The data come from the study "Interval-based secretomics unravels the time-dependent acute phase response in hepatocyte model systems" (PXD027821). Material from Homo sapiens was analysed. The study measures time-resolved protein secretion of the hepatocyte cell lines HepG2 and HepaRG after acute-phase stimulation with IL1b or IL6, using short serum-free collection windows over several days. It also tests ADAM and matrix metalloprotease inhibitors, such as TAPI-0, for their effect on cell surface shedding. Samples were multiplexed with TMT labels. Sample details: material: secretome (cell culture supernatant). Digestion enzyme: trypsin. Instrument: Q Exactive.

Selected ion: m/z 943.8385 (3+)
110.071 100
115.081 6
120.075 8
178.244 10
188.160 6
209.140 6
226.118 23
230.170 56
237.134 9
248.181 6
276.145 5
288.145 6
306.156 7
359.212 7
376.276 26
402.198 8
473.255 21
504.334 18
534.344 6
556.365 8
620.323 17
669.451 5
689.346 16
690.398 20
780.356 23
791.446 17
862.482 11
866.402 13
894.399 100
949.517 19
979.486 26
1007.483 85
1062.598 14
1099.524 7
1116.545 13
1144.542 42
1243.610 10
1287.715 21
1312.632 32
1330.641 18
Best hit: [TMT6plex]-ENFC[Carbamidomethyl]NIHVSLVPQLSATGEQK[TMT6plex] - 99%
Error: +1.4 ppm
Cleavages seen: 17 of 20
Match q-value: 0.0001
Taxon: Homo sapiens
Observed mass: 2828.494 Da
Order taken from the database: L10-V11, P12-Q13, G18-E19
Ion assignments:
imm H: 110.07
b5: 894.40
b6: 1007.48
intact tag: 230.17
b7: 1144.54
b9-18: 1312.63
a6: 979.49
y1: 376.28
b4: 780.36
internal-PQ: 226.12
y10: 1287.72
b2: 473.26
y4: 690.40
y7: 949.52
b9: 1330.64
y2: 504.33
y5: 791.45
b3: 620.32
y8: 1062.60
a7: 1116.55
a5: 866.40
y6: 862.48
b8: 1243.61
internal-HV: 237.13
b1: 359.21
internal-HV-28: 209.14